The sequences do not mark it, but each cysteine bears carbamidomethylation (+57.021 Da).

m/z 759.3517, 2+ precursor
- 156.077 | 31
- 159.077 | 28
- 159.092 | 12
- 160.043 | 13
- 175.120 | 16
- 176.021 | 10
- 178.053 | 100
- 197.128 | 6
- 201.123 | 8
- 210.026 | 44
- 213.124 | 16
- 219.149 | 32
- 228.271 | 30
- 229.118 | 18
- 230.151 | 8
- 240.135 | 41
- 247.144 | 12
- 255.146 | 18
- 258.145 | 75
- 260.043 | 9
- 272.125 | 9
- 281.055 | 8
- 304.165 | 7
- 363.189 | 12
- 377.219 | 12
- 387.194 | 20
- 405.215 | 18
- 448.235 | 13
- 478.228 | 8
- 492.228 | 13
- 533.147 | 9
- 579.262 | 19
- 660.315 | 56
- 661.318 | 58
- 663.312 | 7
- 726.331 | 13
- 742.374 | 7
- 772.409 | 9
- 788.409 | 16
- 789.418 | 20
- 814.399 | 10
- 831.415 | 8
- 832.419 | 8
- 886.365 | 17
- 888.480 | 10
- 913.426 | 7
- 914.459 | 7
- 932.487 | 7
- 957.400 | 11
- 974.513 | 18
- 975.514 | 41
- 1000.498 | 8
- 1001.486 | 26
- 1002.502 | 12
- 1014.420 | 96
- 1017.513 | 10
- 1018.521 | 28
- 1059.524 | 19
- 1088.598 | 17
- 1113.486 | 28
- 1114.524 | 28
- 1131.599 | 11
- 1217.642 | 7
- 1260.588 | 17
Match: TGVFVGACFSESEK
Confidence in the match: high
Intensity explained: 30%; Cleavages seen: 10 of 13
Peak labels: 159.077: b2, 230.151: a3, 240.135: b3-H2O, 258.145: b3, 304.165: internal GVF, 363.189: y3, 377.219: a4, 405.215: b4, 492.228: y4, 579.262: y5, 726.331: y6, 886.365: y7, 957.400: y8, 1014.420: y9, 1113.486: y10

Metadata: Sample organism: Temnothorax nylanderi. Protease: trypsin. The instrument in this experiment was Q Exactive HF; ions were fragmented by HCD.